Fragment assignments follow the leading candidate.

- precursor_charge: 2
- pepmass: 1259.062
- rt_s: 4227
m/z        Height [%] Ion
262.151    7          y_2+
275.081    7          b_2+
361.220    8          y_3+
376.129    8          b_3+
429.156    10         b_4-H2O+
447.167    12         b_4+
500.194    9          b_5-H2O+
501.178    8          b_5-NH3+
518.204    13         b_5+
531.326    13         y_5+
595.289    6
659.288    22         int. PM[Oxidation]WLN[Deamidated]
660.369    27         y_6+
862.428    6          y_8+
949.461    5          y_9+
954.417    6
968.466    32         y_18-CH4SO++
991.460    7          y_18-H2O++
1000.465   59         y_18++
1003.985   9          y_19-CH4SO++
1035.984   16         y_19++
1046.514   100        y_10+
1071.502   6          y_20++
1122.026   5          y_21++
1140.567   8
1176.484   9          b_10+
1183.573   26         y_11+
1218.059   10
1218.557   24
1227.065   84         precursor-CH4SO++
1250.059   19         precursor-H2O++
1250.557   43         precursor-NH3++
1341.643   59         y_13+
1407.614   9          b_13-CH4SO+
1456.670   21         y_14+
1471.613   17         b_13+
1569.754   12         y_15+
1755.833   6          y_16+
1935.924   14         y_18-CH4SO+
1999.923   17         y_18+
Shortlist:
#1 C[Carbamidomethyl]NTAAPM[Oxidation]WLN[Deamidated]GTHPSSDEGIVSR - high
#2 C[Carbamidomethyl]NTAAP[Oxidation]MWLN[Deamidated]GTHPSSDEGIVSR - very low
Monoisotopic mass: 2516.1060 Da
Explained intensity: 93%
Cleavages seen: 16 of 22
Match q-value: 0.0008
Protein's organism: Homo sapiens
Measured neutral mass: 2516.109 Da

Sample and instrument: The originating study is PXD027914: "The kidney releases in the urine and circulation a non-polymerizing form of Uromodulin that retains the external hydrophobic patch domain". Species of origin: Homo sapiens. Sample details: method: Orbitrap Fusion Lumos, trypsin digest, EThcD. enzyme=trypsin. The technique used to fragment the peptides was HCD.